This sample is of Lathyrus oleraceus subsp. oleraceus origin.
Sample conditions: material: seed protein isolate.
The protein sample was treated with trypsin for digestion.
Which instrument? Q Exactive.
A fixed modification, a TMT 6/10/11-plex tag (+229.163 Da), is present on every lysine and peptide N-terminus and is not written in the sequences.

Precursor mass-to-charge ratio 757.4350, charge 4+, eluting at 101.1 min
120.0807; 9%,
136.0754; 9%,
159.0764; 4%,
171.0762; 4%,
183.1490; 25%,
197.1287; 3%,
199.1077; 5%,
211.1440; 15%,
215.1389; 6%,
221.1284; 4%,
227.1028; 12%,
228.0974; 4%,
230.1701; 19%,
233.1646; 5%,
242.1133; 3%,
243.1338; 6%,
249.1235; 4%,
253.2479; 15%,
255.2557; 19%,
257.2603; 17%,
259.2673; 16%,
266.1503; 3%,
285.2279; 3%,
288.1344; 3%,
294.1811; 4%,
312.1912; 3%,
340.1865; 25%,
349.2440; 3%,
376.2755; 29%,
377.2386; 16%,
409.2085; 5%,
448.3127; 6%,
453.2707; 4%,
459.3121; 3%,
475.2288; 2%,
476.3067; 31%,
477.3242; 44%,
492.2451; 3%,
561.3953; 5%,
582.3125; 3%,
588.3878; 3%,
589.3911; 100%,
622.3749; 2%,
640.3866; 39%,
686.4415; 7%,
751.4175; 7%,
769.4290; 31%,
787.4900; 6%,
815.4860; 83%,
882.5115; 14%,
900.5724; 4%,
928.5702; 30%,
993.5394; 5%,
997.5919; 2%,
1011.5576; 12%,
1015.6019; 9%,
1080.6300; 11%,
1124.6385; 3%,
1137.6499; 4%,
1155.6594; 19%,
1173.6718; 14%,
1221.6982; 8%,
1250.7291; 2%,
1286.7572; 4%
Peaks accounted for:
589.39  b_3
815.49  b_5
477.32  y_2
640.39  y_3
476.31  b_2
769.43  y_4
928.57  b_6
376.28  y_1
340.19  internal IPE
183.15  internal IP-28
1155.66  b_9-18
230.17  intact tag
377.24  b_1
211.14  internal IP
882.51  y_5
1173.67  b_9
1011.56  y_6
227.10  internal PE
120.08  F immonium
136.08  Y immonium
1015.60  b_7
1221.70  y_8
686.44  b_4
751.42  y_4-18
243.13  internal EI
787.49  a_5
215.14  internal EI-28
448.31  a_2
199.11  internal TP
561.40  a_3
993.54  y_6-18
294.18  internal TPI-18
900.57  a_6
453.27  internal IPEI
249.12  internal FT
159.08  internal TG
221.13  internal FT-28
1286.76  b_10
312.19  internal TPI
1124.64  y_7
582.31  internal PIEIE
349.24  a_1
459.31  y_2-18
622.37  y_3-18
997.59  b_7-18
Best hit: FVIPEISTGIIFTGTPIEIEYTK
ID confidence: firm, 99%
PTMs: only the fixed ones
Elemental formula: C138[13C]8H230N26[15N]2O40
Calculated mass: 3025.7033 Da
Error: +2.5 ppm
Cleavages seen: 17 of 22
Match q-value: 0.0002
Species: Pisum sativum
Residues the ladder does not order: T8-G9, I11-T15